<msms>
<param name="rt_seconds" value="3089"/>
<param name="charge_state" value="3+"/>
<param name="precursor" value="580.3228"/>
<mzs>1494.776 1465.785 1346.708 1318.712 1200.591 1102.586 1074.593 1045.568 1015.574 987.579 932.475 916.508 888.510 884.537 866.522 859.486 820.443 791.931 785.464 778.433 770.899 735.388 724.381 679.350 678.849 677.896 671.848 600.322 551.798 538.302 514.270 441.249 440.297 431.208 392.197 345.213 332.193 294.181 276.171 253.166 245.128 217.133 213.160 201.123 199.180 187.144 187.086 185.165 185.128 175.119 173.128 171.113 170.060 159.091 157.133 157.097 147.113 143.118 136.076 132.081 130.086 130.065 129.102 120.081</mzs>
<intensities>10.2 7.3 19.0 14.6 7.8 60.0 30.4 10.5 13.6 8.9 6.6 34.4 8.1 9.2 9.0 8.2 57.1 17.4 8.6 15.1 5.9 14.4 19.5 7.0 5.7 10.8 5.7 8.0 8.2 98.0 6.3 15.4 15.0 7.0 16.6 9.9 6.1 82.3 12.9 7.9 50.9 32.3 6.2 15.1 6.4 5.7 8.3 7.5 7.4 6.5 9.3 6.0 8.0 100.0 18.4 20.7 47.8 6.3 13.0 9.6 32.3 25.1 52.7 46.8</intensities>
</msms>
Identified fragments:
147.11,y1
294.18,y2
441.25,y3
538.30,y4
724.38,y5
1200.59,y9
678.85,y10^2
735.39,y11^2
791.93,y12^2
820.44,y13^2
157.10,b2
884.54,b8
1015.57,b9
130.09,y1-NH3
276.17,y2-H2O
866.52,b8-H2O
129.10,a2
987.58,a9
143.12,int(GL-CO)
171.11,int(GL)
217.13,int(PF-CO)
245.13,int(PF)
392.20,int(PFF)
431.21,int(WPF)
440.30,int(GLIR)
120.08,imm F
159.09,imm W
679.35,y10^2 M+1
Assignment: VGLIRPFTMWPFFK
Confidence: secure, 99%
Competing matches: none in contention
PTMs: none
Mass error: +2.1 ppm
Bond coverage: 11 of 13
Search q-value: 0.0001
From protein: OorA subunit of 2-oxoglutarate:acceptor oxidoreductase (COPRO5265_1079, B5Y9E3)
Location: 298-311
Neutral mass: 1737.947 Da

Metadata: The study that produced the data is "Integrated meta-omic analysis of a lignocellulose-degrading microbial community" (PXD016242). Recorded for this sample: organism: SEM1b microbial consortium (Ruminiclostridium thermocellum, Coprothermobacter proteolyticus, Methanothermobacter thermautotrophicus and others); material: cells from culture; medium: spruce cellulose medium; time: 13 h. Protein digestion was performed with trypsin. The mass spectrometer used was Q Exactive, with HCD as the fragmentation method.